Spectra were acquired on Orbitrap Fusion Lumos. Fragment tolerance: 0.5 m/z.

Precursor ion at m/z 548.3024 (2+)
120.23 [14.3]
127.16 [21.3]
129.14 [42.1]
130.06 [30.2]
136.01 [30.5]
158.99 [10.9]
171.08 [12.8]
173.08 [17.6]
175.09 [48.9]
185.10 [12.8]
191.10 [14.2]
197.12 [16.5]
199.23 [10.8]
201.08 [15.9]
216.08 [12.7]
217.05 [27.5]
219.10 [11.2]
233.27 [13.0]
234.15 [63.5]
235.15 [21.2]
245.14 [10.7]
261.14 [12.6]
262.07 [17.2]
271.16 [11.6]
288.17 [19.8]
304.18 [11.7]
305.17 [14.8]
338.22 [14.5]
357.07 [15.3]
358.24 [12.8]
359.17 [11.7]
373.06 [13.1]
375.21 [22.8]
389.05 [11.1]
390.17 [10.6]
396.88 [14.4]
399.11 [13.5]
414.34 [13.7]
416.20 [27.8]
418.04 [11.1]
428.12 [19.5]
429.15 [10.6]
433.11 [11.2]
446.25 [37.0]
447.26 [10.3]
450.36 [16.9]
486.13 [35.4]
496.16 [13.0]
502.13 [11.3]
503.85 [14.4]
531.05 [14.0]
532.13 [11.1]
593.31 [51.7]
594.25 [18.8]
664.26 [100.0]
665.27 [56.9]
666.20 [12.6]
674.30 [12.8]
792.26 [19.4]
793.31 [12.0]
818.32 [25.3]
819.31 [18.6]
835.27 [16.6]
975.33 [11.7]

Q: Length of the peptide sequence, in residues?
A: Residues: 9.

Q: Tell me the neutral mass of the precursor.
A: 1094.590 Da; that is (m/z − 1.00728) times 2.

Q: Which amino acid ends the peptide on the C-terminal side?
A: R (arginine).

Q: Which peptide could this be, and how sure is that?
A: NFK[+42.0106]AFASLR (85%) or [+42.0106]-NFKAFASLR (15%)
Too few site-determining ions to place the modification firmly.

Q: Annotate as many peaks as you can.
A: 175.09 is y(1), 234.15 is a(2), 245.14 is b(2)-NH3, 262.07 is b(2), 271.16 is y(2)-NH3, 288.17 is y(2), 375.21 is y(3), 446.25 is y(4), 447.26 is y(4) M+1, 593.31 is y(5), 594.25 is y(5) M+1, 664.26 is y(6), 665.27 is y(6) M+1